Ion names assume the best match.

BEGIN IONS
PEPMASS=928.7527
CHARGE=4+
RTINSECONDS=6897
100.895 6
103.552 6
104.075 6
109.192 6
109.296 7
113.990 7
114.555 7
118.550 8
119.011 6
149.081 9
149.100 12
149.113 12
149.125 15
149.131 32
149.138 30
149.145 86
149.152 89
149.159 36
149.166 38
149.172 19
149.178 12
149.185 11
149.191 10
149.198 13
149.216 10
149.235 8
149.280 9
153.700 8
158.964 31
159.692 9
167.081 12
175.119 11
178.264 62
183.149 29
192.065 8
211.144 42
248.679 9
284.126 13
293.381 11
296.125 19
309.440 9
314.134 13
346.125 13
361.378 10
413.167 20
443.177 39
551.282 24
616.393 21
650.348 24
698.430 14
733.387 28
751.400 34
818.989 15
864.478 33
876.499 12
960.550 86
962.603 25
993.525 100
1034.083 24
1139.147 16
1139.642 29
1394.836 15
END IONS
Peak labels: 993.525 -> b(6), 960.550 -> y(15)++, 443.177 -> int EPSE, 751.400 -> b(4), 864.478 -> b(5), 1139.642 -> y(18)++ 13C, 733.387 -> b(4)-H2O, 962.603 -> y(6), 650.348 -> b(3), 1034.083 -> y(16)++, 551.282 -> b(2), 616.393 -> y(9)++, 413.167 -> int PADE, 296.125 -> int EPS-H2O, 1139.147 -> y(18)++, 818.989 -> y(12)++, 1394.836 -> y(10), 314.134 -> int EPS, 346.125 -> int SEE, 284.126 -> int PAD, 876.499 -> y(13)++, 175.119 -> y(1)
Putative peptide: (tmtpro)-MDVTIEPSEEPLFPADELYGIVGANLK(tmtpro)R
Conf.: near certain
Mods: a TMTpro tag on the N-terminus and a TMTpro tag on K27; Formula: C155[13C]14H269N35[15N]4O51S; Share of listed intensity explained: 45%; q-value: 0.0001; Protein match: Methylcrotonoyl-CoA carboxylase beta chain, mitochondrial (Mccc2, Q3ULD5); Position in protein: 300-327; Organism: Mus musculus; Neutral mass: 3710.982 Da; Order not shown by the fragments: M1-D2, P7-E10, P11-L12, P14-A15, E17-L18, G20-V22, G23-K27

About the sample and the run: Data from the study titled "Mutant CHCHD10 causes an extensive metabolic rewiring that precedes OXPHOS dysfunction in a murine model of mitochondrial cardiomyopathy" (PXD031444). The sample comes from Mus musculus. The sample: material: heart. The enzyme used for digestion was trypsin. Precursors were fragmented using HCD; instrument: Orbitrap Fusion Lumos.